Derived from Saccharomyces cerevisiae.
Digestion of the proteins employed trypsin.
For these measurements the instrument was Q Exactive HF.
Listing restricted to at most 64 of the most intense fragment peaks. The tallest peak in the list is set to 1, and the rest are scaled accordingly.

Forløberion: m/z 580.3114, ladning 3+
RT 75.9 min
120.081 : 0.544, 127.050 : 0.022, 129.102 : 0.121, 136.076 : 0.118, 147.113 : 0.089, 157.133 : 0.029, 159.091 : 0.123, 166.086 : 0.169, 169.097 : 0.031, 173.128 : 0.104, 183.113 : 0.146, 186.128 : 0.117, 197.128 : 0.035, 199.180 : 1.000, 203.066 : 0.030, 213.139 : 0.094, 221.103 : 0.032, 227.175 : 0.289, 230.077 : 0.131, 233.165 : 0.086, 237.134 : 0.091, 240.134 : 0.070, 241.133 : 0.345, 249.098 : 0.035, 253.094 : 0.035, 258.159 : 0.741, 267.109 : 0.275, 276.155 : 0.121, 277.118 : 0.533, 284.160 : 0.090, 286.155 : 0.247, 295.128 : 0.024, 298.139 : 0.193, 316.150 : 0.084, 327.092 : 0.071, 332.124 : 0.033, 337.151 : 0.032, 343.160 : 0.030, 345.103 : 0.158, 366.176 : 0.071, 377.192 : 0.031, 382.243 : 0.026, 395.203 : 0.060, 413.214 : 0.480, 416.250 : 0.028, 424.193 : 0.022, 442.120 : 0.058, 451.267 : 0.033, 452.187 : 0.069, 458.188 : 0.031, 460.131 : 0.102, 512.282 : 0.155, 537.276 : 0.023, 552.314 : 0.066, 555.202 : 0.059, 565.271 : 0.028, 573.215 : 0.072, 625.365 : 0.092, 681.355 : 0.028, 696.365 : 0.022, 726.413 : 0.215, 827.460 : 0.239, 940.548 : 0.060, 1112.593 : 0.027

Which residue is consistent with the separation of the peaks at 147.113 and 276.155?
A residue mass of 129.043, that of glutamate (E), matches the observed gap of 129.042.

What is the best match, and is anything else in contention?
* LILDDGGDLTTLVHEK (prob. 99%)

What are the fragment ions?
199.180 a2, 413.214 y3, 227.175 b2, 827.460 y7, 726.413 y6, 345.103 int(DDGG), 512.282 y4, 230.077 int(DGG), 129.102 y1-H2O, 276.155 y2, 625.365 y5, 147.113 y1, 366.176 int(VHE), 940.548 y8, 395.203 y3-H2O, 451.267 int(TLVH), 343.160 int(GGDL), 1112.593 y10

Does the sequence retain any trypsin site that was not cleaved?
The peptide contains none.